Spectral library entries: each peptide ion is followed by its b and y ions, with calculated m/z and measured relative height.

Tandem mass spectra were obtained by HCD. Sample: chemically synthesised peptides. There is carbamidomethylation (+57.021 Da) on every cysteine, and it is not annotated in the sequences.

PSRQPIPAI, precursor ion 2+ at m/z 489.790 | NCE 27
679.389(100) <b(6)>
300.192(69) <y(3)>
340.198(20) <b(6)(2+)>
388.724(17) <b(7)(2+)>
424.243(14) <b(8)(2+)>
283.656(8) <b(5)(2+)>
847.478(8) <b(8)>
132.102(6) <y(1)>
469.252(4) <b(4)>
881.520(4) <y(8)>
203.139(3) <y(2)>
341.193(2) <b(3)>
566.305(2) <b(5)>
794.488(1) <y(7)>

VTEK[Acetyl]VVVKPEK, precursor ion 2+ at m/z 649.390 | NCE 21
699.440(100) <y(6)>
373.208(92) <y(3)>
549.332(92) <y(9)(2+)>
798.508(74) <y(7)>
501.303(71) <y(4)>
599.856(61) <y(10)(2+)>
599.340(57) <b(5)>
600.372(57) <y(5)>
698.408(54) <b(6)>
500.271(53) <b(4)>
797.477(42) <b(7)>
968.614(28) <y(8)>
201.123(26) <b(2)>
1097.656(24) <y(9)>
147.113(23) <y(1)>
484.811(23) <y(8)(2+)>
1151.667(21) <b(10)>

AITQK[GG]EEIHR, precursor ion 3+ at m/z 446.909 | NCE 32
577.799(100) <y(8)(2+)>
312.178(83) <y(2)>
683.347(83) <y(5)>
925.485(76) <y(6)>
175.119(66) <y(1)>
554.305(62) <y(4)>
425.262(52) <y(3)>
463.246(45) <y(6)(2+)>
185.128(43) <b(2)>
527.275(16) <y(7)(2+)>
156.593(5) <y(2)(2+)>
213.135(5) <y(3)(2+)>
634.341(5) <y(9)(2+)>
286.176(4) <b(3)>
1053.544(4) <y(7)>
342.177(2) <y(5)(2+)>

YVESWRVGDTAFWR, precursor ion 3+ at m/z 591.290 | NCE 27
755.365(100) <y(12)(2+)>
690.844(19) <y(11)(2+)>
804.900(15) <y(13)(2+)>
263.139(14) <b(2)>
680.352(5) <y(5)>
647.328(4) <y(10)(2+)>
508.267(2) <y(3)>
554.288(2) <y(9)(2+)>
175.119(1) <y(1)>
392.182(1) <b(3)>
852.400(1) <y(7)>

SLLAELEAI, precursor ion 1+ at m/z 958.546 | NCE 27
514.287(100) <b(5)>
627.371(60) <b(6)>
756.414(55) <b(7)>
314.207(49) <b(3)>
385.245(44) <b(4)>
827.451(41) <b(8)>
201.123(18) <b(2)>
203.139(10) <y(2)>
574.308(8) <y(5)>
445.266(7) <y(4)>
332.182(6) <y(3)>
645.345(6) <y(6)>
758.429(6) <y(7)>
132.102(4) <y(1)>

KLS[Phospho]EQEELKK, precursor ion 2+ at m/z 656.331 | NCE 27
147.113(100) <y(1)>
1037.455(100) <b(8)>
242.186(97) <b(2)>
275.208(66) <y(2)>
388.292(58) <y(3)>
1165.550(58) <b(9)>
903.478(53) <y(7)>
924.371(53) <b(7)>
1070.477(53) <y(8)>
592.284(50) <y(9)(2+)>
517.334(39) <y(4)>
774.436(32) <y(6)>
795.328(26) <b(6)>
1183.561(24) <y(9)>
646.377(18) <y(5)>
538.227(16) <b(4)>
535.742(13) <y(8)(2+)>
409.185(11) <b(3)>
666.286(11) <b(5)>
583.279(5) <b(9)(2+)>

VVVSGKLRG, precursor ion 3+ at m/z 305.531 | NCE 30
617.373(100) <y(6)>
309.190(41) <y(6)(2+)>
530.341(27) <y(5)>
345.224(14) <y(3)>
358.724(13) <y(7)(2+)>
199.144(11) <b(2)>
265.674(10) <y(5)(2+)>
716.441(9) <y(7)>
473.319(6) <y(4)>
232.140(3) <y(2)>
237.163(2) <y(4)(2+)>
408.259(2) <y(8)(2+)>

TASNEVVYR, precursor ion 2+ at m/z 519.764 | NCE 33
866.437(100) <y(7)>
173.092(39) <b(2)>
536.319(39) <y(4)>
437.251(34) <y(3)>
779.405(28) <y(6)>
665.362(24) <y(5)>
175.119(20) <y(1)>
338.182(16) <y(2)>
937.474(8) <y(8)>
390.206(5) <y(6)(2+)>
260.124(3) <b(3)>

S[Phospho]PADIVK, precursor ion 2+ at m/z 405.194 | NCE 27
321.695(100) <y(6)(2+)>
642.382(61) <y(6)>
545.329(46) <y(5)>
474.292(30) <y(4)>
147.113(23) <y(1)>
246.181(10) <y(2)>
359.265(10) <y(3)>

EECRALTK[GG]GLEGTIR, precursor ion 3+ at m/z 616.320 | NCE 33
745.420(100) <y(7)>
575.315(57) <y(5)>
446.272(42) <y(4)>
688.399(26) <y(6)>
794.933(22) <y(13)(2+)>
759.345(20) <b(6)>
860.393(20) <b(7)>
987.558(12) <y(8)>
494.283(10) <y(8)(2+)>
175.119(9) <y(1)>
646.261(8) <b(5)>
1088.606(7) <y(9)>
544.807(5) <y(9)(2+)>
714.918(5) <y(12)(2+)>
575.224(4) <b(4)>
551.769(3) <b(8)(2+)>
259.092(2) <b(2)>
288.203(2) <y(2)>
389.251(2) <y(3)>
580.280(2) <b(9)(2+)>
1102.531(2) <b(8)>
1159.552(2) <b(9)>
636.822(1) <b(10)(2+)>
701.343(1) <b(11)(2+)>

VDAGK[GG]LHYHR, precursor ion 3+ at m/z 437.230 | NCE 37
612.300(100) <y(4)>
725.384(75) <y(5)>
475.241(68) <y(3)>
175.119(66) <y(1)>
312.178(39) <y(2)>
215.103(20) <b(2)>
484.265(19) <y(6)(2+)>
512.775(15) <y(7)(2+)>
1024.544(13) <y(7)>
548.294(12) <y(8)(2+)>
306.654(10) <y(4)(2+)>
363.196(6) <y(5)(2+)>
605.807(6) <y(9)(2+)>
967.522(5) <y(6)>

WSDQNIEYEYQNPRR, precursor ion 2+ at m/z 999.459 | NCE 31
805.390(100) <y(12)(2+)>
175.119(29) <y(1)>
428.273(11) <y(3)>
833.438(11) <y(6)>
1125.544(11) <y(8)>
862.903(10) <y(13)(2+)>
563.275(9) <y(8)(2+)>
741.360(7) <y(11)(2+)>
1254.586(7) <y(9)>
517.204(6) <b(4)>
631.247(6) <b(5)>
684.339(6) <y(10)(2+)>
906.419(6) <y(14)(2+)>
744.331(5) <b(6)>